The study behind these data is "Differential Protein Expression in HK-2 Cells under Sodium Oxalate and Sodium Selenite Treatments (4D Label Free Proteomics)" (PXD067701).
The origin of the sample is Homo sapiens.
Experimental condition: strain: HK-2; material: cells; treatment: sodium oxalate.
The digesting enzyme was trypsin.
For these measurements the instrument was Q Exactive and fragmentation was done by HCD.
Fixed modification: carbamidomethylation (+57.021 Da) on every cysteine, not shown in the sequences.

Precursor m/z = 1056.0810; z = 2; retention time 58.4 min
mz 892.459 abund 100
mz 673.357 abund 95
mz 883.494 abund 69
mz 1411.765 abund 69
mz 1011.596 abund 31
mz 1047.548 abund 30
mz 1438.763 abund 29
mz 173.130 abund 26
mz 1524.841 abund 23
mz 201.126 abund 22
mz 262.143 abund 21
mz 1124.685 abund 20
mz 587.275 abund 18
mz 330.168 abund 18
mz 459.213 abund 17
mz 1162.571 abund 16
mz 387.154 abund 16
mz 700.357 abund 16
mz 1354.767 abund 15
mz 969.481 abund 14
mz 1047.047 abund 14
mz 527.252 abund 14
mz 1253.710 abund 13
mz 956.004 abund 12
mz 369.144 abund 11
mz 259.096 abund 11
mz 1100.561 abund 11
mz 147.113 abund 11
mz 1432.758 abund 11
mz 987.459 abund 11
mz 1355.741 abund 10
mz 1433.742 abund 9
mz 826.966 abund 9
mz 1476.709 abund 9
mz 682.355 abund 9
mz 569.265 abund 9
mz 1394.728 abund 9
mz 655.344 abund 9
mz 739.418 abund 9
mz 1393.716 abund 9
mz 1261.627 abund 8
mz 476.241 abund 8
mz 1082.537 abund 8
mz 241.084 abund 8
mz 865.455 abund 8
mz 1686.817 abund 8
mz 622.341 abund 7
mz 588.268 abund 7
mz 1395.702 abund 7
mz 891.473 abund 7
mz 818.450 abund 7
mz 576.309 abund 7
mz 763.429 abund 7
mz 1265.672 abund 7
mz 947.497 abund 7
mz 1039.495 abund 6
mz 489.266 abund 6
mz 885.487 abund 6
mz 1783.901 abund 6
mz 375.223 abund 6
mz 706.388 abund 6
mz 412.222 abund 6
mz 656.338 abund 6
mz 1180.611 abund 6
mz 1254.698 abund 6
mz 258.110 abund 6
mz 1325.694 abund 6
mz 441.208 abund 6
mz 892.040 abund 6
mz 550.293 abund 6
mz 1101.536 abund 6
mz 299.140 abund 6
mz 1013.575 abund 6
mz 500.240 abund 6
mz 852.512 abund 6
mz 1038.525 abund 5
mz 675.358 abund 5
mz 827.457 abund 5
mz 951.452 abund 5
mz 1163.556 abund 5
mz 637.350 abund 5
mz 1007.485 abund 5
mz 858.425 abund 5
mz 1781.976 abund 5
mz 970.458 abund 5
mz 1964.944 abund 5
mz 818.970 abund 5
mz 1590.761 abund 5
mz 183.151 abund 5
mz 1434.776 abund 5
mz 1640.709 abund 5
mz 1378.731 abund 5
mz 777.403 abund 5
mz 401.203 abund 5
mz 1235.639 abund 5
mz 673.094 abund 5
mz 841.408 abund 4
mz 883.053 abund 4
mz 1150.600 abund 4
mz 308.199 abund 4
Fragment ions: y1 147.113 | a2 173.130 | b2 201.126 | int(EE-H2O) 241.084 | int(EQ) 258.110 | int(EE) 259.096 | y2 262.143 | int(PIP) 308.199 | b3 330.168 | int(EEQ-H2O) 369.144 | y3 375.223 | int(EEQ) 387.154 | int(LGTE) 401.203 | int(IPSN) 412.222 | b4-H2O 441.208 | b4 459.213 | y4 489.266 | int(IEEQ) 500.240 | int(PSNID) 527.252 | b5-H2O 569.265 | y5 576.309 | b5 587.275 | y6-H2O 655.344 | y6-NH3 656.338 | y6 673.357 | b6-H2O 682.355 | b6 700.357 | y13²⁺ 706.388 | y15-NH3²⁺ 818.450 | y15²⁺ 826.966 | b8-NH3 841.408 | b8 858.425 | y8 883.494 | y16²⁺ 891.473 | y17-NH3²⁺ 947.497 | y17²⁺ 956.004 | b9-NH3 970.458 | b9 987.459 | y9 1011.596 | p-H2O²⁺ 1047.047 | p-NH3²⁺ 1047.548 | b10-H2O 1082.537 | b10 1100.561 | y10 1124.685 | y11 1253.710 | b12 1325.694 | y12 1354.767 | y13-NH3 1394.728 | y13 1411.765 | b13 1438.763 | y14 1524.841 | y16 1781.976
Peptide call: SIEEQLGTEIKPIPSNIDK
Chance of being right: 0.99
Modifications: none
Elemental formula: C92H155N23O33
Intensity explained: 66%
Bond coverage: 17 of 18
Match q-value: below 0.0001
From protein: Probable ATP-dependent RNA helicase DDX6 (DDX6, P26196)
Position in protein: 448-466
Protein's organism: Homo sapiens
Order not shown by the fragments: S1-I2